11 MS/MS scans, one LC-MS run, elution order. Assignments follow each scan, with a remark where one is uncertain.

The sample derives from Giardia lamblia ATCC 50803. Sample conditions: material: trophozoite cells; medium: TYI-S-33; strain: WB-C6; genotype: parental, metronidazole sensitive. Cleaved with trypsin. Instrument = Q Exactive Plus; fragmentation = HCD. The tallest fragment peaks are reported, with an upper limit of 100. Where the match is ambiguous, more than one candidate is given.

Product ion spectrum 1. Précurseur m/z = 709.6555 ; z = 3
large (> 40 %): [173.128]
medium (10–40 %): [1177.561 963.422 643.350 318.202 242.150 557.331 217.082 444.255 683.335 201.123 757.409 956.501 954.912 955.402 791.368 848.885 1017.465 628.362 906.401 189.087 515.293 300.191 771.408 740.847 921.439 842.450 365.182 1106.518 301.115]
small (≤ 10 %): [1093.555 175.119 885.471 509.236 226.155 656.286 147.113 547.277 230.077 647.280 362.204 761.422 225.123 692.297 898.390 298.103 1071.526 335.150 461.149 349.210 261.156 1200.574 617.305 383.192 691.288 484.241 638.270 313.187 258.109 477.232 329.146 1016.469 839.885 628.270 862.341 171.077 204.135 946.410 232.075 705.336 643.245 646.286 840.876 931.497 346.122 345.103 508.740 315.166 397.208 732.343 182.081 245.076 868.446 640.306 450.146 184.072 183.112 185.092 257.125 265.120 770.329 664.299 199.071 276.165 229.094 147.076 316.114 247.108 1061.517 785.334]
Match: SINDDTDSGQHNAQGAAPATR with an M+1 precursor (very strong)
PTMs: none; From protein: Uncharacterized protein (GL50803_006422, A8BJ86); Order not fixed by the main ion series: S1-I2, S8-Q10, G15-A16, P18-A19
Annotation: 175.119 is y(1); 276.165 is y(2); 444.255 is y(4); 515.293 is y(5); 643.350 is y(7); 771.408 is y(8); 842.450 is y(9); 956.501 is y(10); 1093.555 is y(11); 547.277 is y(11)^2+; 683.335 is y(14)^2+; 740.847 is y(15)^2+; 791.368 is y(16)^2+; 848.885 is y(17)^2+; 906.401 is y(18)^2+; 963.422 is y(19)^2+; 201.123 is b(2); 315.166 is b(3); 732.343 is y(15)-17^2+; 839.885 is y(17)-18^2+; 954.912 is y(19)-17^2+; 183.112 is b(2)-18; 173.128 is a(2); 189.087 is DT-28 internal; 199.071 is DT-18 internal; 217.082 is DT internal; 230.077 is ND internal; 257.125 is AQG internal; 345.103 is NDD internal

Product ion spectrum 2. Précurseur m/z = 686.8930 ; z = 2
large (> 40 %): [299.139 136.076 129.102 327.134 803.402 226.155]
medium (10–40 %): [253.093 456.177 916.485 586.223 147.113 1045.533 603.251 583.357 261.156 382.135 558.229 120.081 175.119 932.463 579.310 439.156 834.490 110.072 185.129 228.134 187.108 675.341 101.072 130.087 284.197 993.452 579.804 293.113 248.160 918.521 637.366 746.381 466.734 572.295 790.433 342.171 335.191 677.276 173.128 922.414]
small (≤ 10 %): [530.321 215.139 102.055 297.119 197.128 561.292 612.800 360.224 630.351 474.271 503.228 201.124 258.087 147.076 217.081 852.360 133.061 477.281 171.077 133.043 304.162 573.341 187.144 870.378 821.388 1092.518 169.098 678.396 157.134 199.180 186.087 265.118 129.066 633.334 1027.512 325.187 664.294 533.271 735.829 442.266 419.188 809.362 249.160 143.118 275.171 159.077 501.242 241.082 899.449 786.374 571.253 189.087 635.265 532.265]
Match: LNNLKNDILSTK (strong)
PTMs: none; From protein: Giardin subunit gamma (P38413); Order not fixed by the main ion series: N3-L4, N6-L9
Annotation: 147.113 is y(1); 248.160 is y(2); 335.191 is y(3); 790.433 is y(7); 918.521 is y(8); 630.351 is y(11)^2+; 228.134 is b(2); 583.357 is b(5); 129.102 is y(1)-18; 130.087 is y(1)-17

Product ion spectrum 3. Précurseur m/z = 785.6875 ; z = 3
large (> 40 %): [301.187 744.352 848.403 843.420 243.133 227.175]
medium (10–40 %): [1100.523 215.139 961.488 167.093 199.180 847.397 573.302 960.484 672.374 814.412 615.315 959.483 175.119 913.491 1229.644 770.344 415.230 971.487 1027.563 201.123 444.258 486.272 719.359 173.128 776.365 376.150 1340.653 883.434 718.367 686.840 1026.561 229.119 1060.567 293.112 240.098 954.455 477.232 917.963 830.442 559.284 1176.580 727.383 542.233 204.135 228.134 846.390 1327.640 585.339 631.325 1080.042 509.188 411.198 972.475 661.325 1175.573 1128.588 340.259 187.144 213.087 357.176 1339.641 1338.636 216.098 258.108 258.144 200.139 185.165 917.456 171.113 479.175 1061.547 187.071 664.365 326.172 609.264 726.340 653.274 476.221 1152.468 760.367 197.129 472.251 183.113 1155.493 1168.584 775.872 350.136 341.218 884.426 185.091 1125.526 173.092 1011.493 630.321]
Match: GEYEC[+57.0215]TLSSGAVEQVEEANPGK with an M+1 precursor (very strong)
PTMs: carbamidomethylation on C5; From protein: Shwachman-Bodian-Diamond protein (GL50803_0040521, A0A644EXU7); Order not fixed by the main ion series: G1-E2, C5-S9, G10-V12, G21-K22
Annotation: 204.135 is y(2); 301.187 is y(3); 415.230 is y(4); 486.272 is y(5); 615.315 is y(6); 744.352 is y(7); 843.420 is y(8); 971.487 is y(9); 1100.523 is y(10); 1327.640 is y(13); 187.071 is b(2); 350.136 is b(3); 479.175 is b(4); 726.340 is y(7)-18; 954.455 is y(9)-17; 477.232 is y(9)-18^2+; 216.098 is SGA internal; 228.134 is GAV internal; 357.176 is VEQ internal

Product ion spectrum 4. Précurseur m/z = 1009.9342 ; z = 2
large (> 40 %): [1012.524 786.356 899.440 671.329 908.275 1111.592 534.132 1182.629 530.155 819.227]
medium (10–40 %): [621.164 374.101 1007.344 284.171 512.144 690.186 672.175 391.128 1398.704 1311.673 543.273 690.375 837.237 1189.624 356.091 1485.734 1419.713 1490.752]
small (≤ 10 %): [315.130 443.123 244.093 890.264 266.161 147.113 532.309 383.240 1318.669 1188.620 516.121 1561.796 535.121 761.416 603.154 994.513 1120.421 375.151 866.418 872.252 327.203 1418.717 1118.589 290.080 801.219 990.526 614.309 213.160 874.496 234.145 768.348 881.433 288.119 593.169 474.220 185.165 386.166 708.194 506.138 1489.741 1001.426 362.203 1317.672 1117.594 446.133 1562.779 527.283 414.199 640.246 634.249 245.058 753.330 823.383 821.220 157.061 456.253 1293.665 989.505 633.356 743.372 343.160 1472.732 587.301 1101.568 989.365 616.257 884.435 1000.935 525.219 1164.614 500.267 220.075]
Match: C[+39.9949]TEC[+57.0215]SSEAVLIDGAC[+57.0215]VHK (moderate)
Annotation: 147.113 is y(1); 284.171 is y(2); 383.240 is y(3); 543.273 is y(4); 614.309 is y(5); 671.329 is y(6); 786.356 is y(7); 899.440 is y(8); 1012.524 is y(9); 1111.592 is y(10); 1182.629 is y(11); 1311.673 is y(12); 1398.704 is y(13); 1485.734 is y(14); 743.372 is y(14)^2+; 823.383 is y(15)^2+; 245.058 is b(2); 374.101 is b(3); 534.132 is b(4); 621.164 is b(5); 708.194 is b(6); 837.237 is b(7); 908.275 is b(8); 1007.344 is b(9); 1120.421 is b(10); 266.161 is y(2)-18; 768.348 is y(7)-18; 881.433 is y(8)-18; 994.513 is y(9)-18; 1164.614 is y(11)-18; 1293.665 is y(12)-18; 356.091 is b(3)-18; 516.121 is b(4)-18; 603.154 is b(5)-18; 690.186 is b(6)-18; 819.227 is b(7)-18; 890.264 is b(8)-18; 506.138 is a(4); 593.169 is a(5); 1000.935 is prec-18^2+; 1001.426 is prec-17^2+; 185.165 is VL-28 internal; 213.160 is VL internal; 244.093 is DGA internal; 288.119 is SEA internal; 290.080 is EC[+57.0215] internal; 375.151 is SSEA internal; 391.128 is TEC[+57.0215] internal

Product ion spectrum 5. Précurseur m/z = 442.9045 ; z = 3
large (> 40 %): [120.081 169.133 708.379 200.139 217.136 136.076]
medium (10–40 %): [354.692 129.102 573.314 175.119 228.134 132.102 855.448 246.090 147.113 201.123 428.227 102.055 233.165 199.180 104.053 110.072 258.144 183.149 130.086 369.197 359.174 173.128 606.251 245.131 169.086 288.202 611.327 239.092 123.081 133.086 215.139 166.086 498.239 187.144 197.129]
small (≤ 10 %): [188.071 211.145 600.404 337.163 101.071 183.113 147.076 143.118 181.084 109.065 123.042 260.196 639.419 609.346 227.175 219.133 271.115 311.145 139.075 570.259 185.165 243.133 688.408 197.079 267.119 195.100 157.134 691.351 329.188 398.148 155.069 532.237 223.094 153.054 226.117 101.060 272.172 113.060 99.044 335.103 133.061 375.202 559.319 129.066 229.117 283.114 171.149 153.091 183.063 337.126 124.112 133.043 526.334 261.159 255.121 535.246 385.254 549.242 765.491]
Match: LMNIFPLEH[+57.0215]R (moderate)
Annotation: 175.119 is y(1); 369.197 is y(2); 498.239 is y(3); 611.327 is y(4); 708.379 is y(5); 354.692 is y(5)^2+; 855.448 is y(6); 428.227 is y(6)^2+; 245.131 is b(2); 359.174 is b(3); 691.351 is y(5)-17; 217.136 is a(2); 375.202 is NIF internal; 102.055 is immonium E; 104.053 is immonium M; 110.072 is immonium H; 120.081 is immonium F

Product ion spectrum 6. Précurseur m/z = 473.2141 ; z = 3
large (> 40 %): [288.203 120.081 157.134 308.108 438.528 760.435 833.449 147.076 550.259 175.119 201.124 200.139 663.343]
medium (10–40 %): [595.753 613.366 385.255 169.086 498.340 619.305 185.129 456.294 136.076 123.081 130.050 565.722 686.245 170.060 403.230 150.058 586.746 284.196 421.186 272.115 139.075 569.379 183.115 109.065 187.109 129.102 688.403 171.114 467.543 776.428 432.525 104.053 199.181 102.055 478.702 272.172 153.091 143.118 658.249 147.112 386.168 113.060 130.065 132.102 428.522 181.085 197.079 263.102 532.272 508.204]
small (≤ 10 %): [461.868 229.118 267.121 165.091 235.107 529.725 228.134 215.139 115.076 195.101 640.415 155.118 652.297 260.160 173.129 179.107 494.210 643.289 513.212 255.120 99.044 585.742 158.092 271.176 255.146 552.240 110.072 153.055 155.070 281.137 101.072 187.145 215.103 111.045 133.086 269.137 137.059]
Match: NLSFDALSEDLR + a calcium ion in place of two protons (+37.947 Da) (site open) (strong)
From protein: Uncharacterized protein (GL50803_0017055, A8BNT2)
Annotation: 175.119 is y(1); 288.203 is y(2); 403.230 is y(3); 532.272 is y(4); 619.305 is y(5); 478.702 is y(8)^2+; 552.240 is y(9)^2+; 595.753 is y(10)^2+; 652.297 is y(11)^2+; 228.134 is b(2); 686.245 is b(6); 158.092 is y(1)-17; 271.176 is y(2)-17; 586.746 is y(10)-18^2+; 643.289 is y(11)-18^2+; 200.139 is a(2); 658.249 is a(6); 467.543 is prec-17^3+; 102.055 is immonium E; 120.081 is immonium F

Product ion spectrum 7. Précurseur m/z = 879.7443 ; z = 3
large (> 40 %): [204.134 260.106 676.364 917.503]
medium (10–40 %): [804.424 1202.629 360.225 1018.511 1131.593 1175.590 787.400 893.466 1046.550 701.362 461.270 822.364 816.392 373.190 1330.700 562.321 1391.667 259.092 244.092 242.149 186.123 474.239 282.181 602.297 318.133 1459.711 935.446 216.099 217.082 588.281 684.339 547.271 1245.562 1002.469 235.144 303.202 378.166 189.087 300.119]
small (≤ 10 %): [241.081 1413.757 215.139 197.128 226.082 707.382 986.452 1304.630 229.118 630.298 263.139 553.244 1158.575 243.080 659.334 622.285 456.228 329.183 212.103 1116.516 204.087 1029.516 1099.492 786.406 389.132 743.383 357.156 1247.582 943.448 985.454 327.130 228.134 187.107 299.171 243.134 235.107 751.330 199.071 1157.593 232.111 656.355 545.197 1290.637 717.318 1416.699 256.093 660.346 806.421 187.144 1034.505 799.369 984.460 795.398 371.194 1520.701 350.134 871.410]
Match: VC[+57.0215]ITNLDWNESEEELQNTTGVGK with an M+1 precursor (very strong)
PTMs: carbamidomethylation on C2; From protein: Glucokinase (GL50803_008826, E2RU42); Order not fixed by the main ion series: V1-C2, G22-K23
Annotation: 204.134 is y(2); 303.202 is y(3); 360.225 is y(4); 461.270 is y(5); 562.321 is y(6); 676.364 is y(7); 804.424 is y(8); 917.503 is y(9); 1046.550 is y(10); 1175.590 is y(11); 1304.630 is y(12); 1391.667 is y(13); 1520.701 is y(14); 260.106 is b(2); 373.190 is b(3); 474.239 is b(4); 588.281 is b(5); 701.362 is b(6); 816.392 is b(7); 1002.469 is b(8); 1116.516 is b(9); 1245.562 is b(10); 186.123 is y(2)-18; 187.107 is y(2)-17; 659.334 is y(7)-17; 786.406 is y(8)-18; 787.400 is y(8)-17; 1029.516 is y(10)-17; 1157.593 is y(11)-18; 1158.575 is y(11)-17; 456.228 is b(4)-18; 684.339 is b(6)-17; 799.369 is b(7)-17; 984.460 is b(8)-18; 985.454 is b(8)-17; 1099.492 is b(9)-17; 232.111 is a(2); 187.144 is IT-28 internal; 189.087 is ES-28 internal; 197.128 is IT-18 internal; 199.071 is ES-18 internal; 215.139 is IT internal; 216.099 is TN internal; 217.082 is ES internal; 226.082 is NE-18 internal; 228.134 is NL internal; 229.118 is LD internal; 241.081 is EE-18 internal; 242.149 is LQ internal; 243.134 is EL internal; 244.092 is NE internal; 259.092 is EE internal; 329.183 is ITN internal; 371.194 is ELQ internal; 545.197 is DWNE internal; 986.452 is b(8)-17 isotope

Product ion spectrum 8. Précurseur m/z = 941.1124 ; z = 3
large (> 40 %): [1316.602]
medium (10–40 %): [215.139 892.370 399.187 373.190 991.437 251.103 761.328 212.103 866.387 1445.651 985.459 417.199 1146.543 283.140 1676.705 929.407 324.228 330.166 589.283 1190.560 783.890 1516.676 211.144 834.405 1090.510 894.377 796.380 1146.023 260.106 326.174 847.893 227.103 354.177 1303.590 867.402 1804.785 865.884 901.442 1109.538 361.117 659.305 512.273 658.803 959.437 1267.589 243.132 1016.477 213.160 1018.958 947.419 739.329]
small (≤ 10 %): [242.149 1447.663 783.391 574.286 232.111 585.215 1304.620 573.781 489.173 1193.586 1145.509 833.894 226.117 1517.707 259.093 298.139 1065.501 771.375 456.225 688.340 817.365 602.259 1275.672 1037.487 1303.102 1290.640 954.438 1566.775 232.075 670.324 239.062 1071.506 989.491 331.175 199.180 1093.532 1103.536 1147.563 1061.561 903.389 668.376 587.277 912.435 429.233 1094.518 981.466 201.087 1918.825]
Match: TIDSIC[+57.0215]VIIQC[+57.0215]AEPEVVMGDNHYR with an M+2 precursor (very strong)
PTMs: carbamidomethylation on C6 and carbamidomethylation on C11; From protein: 40S ribosomal protein S3 (GL50803_007999, A8B8Z2); Order not fixed by the main ion series: T1-I2, V7-I8, P14-E15, G19-D20, N21-R24
Annotation: 589.283 is y(4); 761.328 is y(6); 892.370 is y(7); 991.437 is y(8); 1090.510 is y(9); 1316.602 is y(11); 658.803 is y(11)^2+; 1445.651 is y(12); 1516.676 is y(13); 1676.705 is y(14); 1804.785 is y(15); 959.437 is y(16)^2+; 1065.501 is y(18)^2+; 1145.509 is y(19)^2+; 1303.102 is y(22)^2+; 215.139 is b(2); 330.166 is b(3); 417.199 is b(4); 894.377 is y(15)-17^2+; 399.187 is b(4)-18; 512.273 is b(5)-18; 771.375 is b(7)-18; 298.139 is AEP internal; 361.117 is C[+57.0215]AE internal; 373.190 is IC[+57.0215]V internal; 429.233 is IDSI internal; 489.173 is QC[+57.0215]AE internal; 659.305 is y(11)^2+ isotope

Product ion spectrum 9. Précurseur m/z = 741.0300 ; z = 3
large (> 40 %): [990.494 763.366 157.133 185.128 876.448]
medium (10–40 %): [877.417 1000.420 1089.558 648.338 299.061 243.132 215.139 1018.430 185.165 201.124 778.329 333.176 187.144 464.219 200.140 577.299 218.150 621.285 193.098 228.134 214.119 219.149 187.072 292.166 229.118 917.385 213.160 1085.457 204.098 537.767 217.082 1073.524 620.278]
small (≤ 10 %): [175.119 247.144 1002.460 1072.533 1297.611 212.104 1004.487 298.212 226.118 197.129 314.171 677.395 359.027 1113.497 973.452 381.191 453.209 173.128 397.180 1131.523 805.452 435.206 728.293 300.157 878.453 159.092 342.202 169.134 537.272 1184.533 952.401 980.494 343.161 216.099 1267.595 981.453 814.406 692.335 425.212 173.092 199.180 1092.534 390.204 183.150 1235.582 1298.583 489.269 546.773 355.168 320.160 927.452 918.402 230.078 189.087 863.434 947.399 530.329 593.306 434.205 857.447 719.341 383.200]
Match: ALESNTDADTLVNIDALMDAK with an M+1 precursor (very strong)
PTMs: none; From protein: Nucleolar protein 16 (GL50803_008002, A8B8Z8); Order not fixed by the main ion series: A1-L2, S4-D9, A20-K21
Annotation: 218.150 is y(2); 333.176 is y(3); 464.219 is y(4); 577.299 is y(5); 648.338 is y(6); 763.366 is y(7); 876.448 is y(8); 990.494 is y(9); 1089.558 is y(10); 185.128 is b(2); 314.171 is b(3); 917.385 is b(9); 1018.430 is b(10); 1131.523 is b(11); 200.140 is y(2)-18; 201.124 is y(2)-17; 1072.533 is y(10)-17; 593.306 is y(11)-17^2+; 1000.420 is b(10)-18; 1113.497 is b(11)-18; 157.133 is a(2); 185.165 is LV-28 internal; 187.072 is DA internal; 187.144 is TL-28 internal; 189.087 is ES-28 internal; 197.129 is TL-18 internal; 213.160 is LV internal; 214.119 is VN internal; 215.139 is TL internal; 216.099 is NT internal; 217.082 is ES internal; 228.134 is NI internal; 229.118 is ID internal; 243.132 is LE internal; 300.157 is IDA internal; 343.161 is NID internal

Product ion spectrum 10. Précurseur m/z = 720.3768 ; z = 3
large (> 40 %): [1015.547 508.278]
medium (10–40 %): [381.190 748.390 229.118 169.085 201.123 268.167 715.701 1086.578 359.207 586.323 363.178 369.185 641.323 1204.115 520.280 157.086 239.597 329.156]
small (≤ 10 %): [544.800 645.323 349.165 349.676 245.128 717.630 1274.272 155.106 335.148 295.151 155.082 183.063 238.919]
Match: IDPFIEASAQAPGIVEMLEK with an M+1 precursor (strong)
PTMs: none; From protein: Shwachman-Bodian-Diamond protein (GL50803_0040521, A0A644EXU7); Order not fixed by the main ion series: I1-D2, P3-I5, E6-Q10, P12-I14, V15-E16, M17-K20
Annotation: 520.280 is y(4); 748.390 is y(6); 1015.547 is y(9); 508.278 is y(9)^2+; 1086.578 is y(10); 229.118 is b(2); 586.323 is b(5); 201.123 is a(2); 155.082 is PG internal; 245.128 is PF internal; 268.167 is PGI internal; 645.323 is PFIEAS internal

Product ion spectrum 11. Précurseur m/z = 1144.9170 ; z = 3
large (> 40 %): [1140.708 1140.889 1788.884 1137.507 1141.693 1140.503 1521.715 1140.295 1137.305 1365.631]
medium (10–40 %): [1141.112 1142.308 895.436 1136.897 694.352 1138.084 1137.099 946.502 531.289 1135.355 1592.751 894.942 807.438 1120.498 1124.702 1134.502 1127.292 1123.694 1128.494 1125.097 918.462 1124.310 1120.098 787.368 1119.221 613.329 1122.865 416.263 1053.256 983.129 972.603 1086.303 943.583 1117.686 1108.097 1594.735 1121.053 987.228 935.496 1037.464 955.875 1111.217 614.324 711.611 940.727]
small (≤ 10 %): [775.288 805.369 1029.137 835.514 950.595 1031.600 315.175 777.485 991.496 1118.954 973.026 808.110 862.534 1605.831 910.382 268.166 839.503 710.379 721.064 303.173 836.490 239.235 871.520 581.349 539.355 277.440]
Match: MTSELATAIIGIQSNLPVAGVDDEAQLYDLQR with an M+1 precursor (strong)
PTMs: none; From protein: Coiled-coil protein (GL50803_00113677, A0A644F1V6); Order not fixed by the main ion series: M1-A8, I10-L16, P17-V18, G20-V21, D22-A25, Q31-R32
Annotation: 303.173 is y(2); 416.263 is y(3); 531.289 is y(4); 694.352 is y(5); 807.438 is y(6); 935.496 is y(7); 1365.631 is y(11); 1521.715 is y(13); 1592.751 is y(14); 1788.884 is y(16); 894.942 is y(16)^2+; 805.369 is b(8); 918.462 is b(9); 787.368 is b(8)-18; 268.166 is PVA internal; 895.436 is y(16)^2+ isotope